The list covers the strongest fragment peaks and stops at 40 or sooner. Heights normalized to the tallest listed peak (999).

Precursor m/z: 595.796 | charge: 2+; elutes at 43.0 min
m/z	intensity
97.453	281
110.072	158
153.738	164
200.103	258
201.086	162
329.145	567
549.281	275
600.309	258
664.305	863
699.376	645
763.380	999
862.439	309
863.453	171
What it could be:
1) AGAEVVDM[+15.9949]GVAR - 90%
Modifications: oxidation on M8
Molecular formula: C48H83N15O18S
Calculated mass: 1189.5761 Da
Backbone bonds with an ion: 5 of 11
Measured neutral mass: 1189.577 Da
Order taken from the database: A1-A3, M8-R12
Annotation: 200.103 b3, 201.086 int. AE, 329.145 b4, 549.281 y5, 600.309 y6-CH4SO, 664.305 y6, 699.376 y7-CH4SO, 763.380 y7, 862.439 y8

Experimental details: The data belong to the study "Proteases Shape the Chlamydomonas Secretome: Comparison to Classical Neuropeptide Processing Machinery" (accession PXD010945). Organism: Chlamydomonas reinhardtii. Recorded for this sample: material: soluble secretome of mating gametes; extract: SDS-PAGE gel slice, tryptic digest. Proteins were digested with trypsin. Note that the instrument was Orbitrap Fusion.